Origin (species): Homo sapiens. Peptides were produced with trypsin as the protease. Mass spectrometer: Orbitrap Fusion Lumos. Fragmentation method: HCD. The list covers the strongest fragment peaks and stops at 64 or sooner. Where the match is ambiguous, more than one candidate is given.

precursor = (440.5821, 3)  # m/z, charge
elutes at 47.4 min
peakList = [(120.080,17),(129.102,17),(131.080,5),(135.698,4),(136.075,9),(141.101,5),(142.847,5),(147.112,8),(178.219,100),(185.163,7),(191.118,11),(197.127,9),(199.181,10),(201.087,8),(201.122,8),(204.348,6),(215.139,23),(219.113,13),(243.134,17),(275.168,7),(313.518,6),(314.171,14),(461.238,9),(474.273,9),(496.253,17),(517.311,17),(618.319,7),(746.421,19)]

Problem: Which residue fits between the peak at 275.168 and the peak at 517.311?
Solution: The spacing of 242.143 matches lysine (K) with a diglycine remnant of ubiquitin, whose residue mass is 242.138.

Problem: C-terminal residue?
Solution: Lysine, i.e. K.

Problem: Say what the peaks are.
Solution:
mz,ion
120.080,imm(F)
129.102,y1-H2O
147.112,y1
215.139,a2
243.134,b2
275.168,y2
314.171,b3
461.238,b4
517.311,y3
746.421,y5

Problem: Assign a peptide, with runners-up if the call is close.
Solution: LEAFLTQK[+114.0429]QK (very strong)

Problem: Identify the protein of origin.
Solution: Dual specificity mitogen-activated protein kinase kinase 1 (MAP2K1, Q02750), residues 50 to 59.

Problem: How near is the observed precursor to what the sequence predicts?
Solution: Calc. m/z 440.5821, error 0.0 ppm.

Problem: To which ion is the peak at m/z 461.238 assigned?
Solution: Ion: b4. m/z: 461.238. Corresponds to the first 4 residues (LEAF), charge 1+.